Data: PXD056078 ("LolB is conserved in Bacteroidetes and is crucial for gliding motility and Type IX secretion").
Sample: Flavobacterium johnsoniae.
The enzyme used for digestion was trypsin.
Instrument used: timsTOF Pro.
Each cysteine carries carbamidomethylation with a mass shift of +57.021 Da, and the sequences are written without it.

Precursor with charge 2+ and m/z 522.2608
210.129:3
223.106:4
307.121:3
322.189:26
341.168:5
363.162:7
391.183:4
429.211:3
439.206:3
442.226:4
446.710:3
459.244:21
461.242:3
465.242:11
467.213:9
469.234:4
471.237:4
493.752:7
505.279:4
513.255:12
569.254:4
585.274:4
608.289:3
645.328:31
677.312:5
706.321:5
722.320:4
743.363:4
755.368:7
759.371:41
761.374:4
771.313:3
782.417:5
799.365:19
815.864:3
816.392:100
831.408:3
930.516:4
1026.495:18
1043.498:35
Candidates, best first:
#1 GGLGNWHFR 99%
Modified residues: none
Cleavages seen: 7 of 8
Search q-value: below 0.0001
Source protein: GTPase Obg (obg, A5FMX0)
Protein positions: 126-134
Order taken from the database: F8-R9
Assignments: y2 322.189; y3 459.244; y4 645.328; y5 759.371; y6 816.392; y7 2+ 465.242; y8 2+ 493.752; b6 585.274; y6-NH3 799.365; prec-H2O 2+ 513.255; internal-LGNW 471.237